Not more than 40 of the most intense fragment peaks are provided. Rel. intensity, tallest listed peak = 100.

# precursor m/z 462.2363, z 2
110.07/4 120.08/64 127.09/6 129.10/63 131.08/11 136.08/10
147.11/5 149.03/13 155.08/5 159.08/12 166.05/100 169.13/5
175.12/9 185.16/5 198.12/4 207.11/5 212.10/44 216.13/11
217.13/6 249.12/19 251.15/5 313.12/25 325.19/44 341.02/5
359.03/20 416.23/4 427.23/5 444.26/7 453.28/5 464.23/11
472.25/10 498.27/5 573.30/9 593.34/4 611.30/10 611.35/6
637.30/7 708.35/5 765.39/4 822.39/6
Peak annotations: 166.05 y1 +M(ox) | 313.12 y2 +F | 637.30 y5 +PNL | 159.08 b2 +AS | 498.27 b5 +KPN | 611.35 b6 +L | 249.12 y2-CH4SO | 573.30 y5-CH4SO | 593.34 b6-H2O | 131.08 a2 | 325.19 internal PNL | 427.23 internal SKPN | 453.28 internal KPNL | 472.25 internal PNLF | 120.08 immonium F
ID: ASKPNLFM(ox) [secure, 99%]
Calculated mass: 922.4582 Da
Precursor mass error: -0.2 ppm
Share of listed intensity explained: 55%
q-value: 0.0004
Protein match: 60S ribosomal protein L18a (BVRB_001600, A0A0J8DZ59)
Residues: 170-177
Protein's organism: Beta vulgaris
Measured neutral mass: 922.458 Da
Residues the ladder does not order: A1-S2, P4-N5
Another precursor seems to contribute: TGGPFGTMR (2+, m/z 462.22): 175.12 y1 | 464.23 y4 | 611.30 y5 | 708.35 y6 | 822.39 y8

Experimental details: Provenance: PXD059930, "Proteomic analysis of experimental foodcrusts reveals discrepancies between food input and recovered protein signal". Salmon, beef fat and beetroot were mixed in 20% steps (21 mixtures), cooked repeatedly in ceramic vessels and the charred foodcrust was sampled after the 1st, 5th and 9th cooking and after 52 days of burial. Proteomics tested how well the recovered proteins reflect the food input. This deposit holds a few food reference runs and a foodcrust run. The digestion used trypsin. The mass spectrometer used was Orbitrap Fusion, with HCD as the fragmentation method.